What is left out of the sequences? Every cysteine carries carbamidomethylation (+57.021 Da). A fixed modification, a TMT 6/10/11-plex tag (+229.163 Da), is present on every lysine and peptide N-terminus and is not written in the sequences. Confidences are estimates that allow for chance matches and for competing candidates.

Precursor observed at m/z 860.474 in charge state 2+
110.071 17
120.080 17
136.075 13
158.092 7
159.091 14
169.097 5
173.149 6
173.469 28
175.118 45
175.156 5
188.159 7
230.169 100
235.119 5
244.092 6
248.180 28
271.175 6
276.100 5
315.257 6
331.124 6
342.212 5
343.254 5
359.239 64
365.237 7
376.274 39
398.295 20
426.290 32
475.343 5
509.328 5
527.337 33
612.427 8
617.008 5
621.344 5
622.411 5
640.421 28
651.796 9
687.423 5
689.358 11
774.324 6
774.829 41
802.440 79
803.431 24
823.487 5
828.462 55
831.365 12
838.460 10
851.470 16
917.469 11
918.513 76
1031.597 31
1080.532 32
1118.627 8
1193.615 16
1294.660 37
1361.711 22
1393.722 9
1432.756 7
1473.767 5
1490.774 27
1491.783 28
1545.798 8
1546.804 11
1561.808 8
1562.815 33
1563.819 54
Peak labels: [(175.118, "y1 +R"), (359.239, "y3 +AL"), (689.358, "y6 +SQD"), (802.440, "y7 +I"), (917.469, "y8 +D"), (1080.532, "y9 +Y"), (1193.615, "y10 +I"), (1294.660, "y11 +T"), (1393.722, "y12 +V"), (426.290, "b2 +PV"), (527.337, "b3 +T"), (640.421, "b4 +I"), (918.513, "b6 +YD"), (1031.597, "b7 +I"), (1118.627, "b8 +S"), (1361.711, "b10 +QD"), (1432.756, "b11 +A"), (158.092, "y1-NH3"), (271.175, "y2-NH3"), (342.212, "y3-NH3"), (509.328, "b3-H2O"), (622.411, "b4-H2O"), (398.295, "a2"), (612.427, "a4"), (851.470, "p-H2O²⁺"), (244.092, "int(QD)"), (331.124, "int(SQD)"), (136.075, "Y immonium"), (230.169, "whole tag")]
Proposed peptide: PVTIYDISQDALR (99%)
Calculated mass: 1718.9406 Da; Cleavages seen: 11 of 12; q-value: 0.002; Source protein: 3-hydroxyacyl-CoA dehydrogenase-like protein (CTHT_0034930, G0S6H4); Species: Chaetomium thermophilum; Order not fixed by the main ion series: Q9-D10

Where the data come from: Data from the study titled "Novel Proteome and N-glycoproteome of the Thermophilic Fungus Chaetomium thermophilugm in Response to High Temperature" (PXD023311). Source species: Thermochaetoides thermophila. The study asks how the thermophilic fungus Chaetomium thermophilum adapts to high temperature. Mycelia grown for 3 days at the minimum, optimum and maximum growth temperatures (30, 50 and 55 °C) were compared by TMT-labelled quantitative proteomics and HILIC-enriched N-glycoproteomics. Recorded for this sample: strain: CGMCC 3.17990; material: mycelium; medium: CCM medium; time: 3 days growth; temperature: 30, 50 and 55 °C mixed in one TMT set; fraction: 5. Protease: trypsin. The mass spectrometer used was Q Exactive Plus, with HCD as the fragmentation method.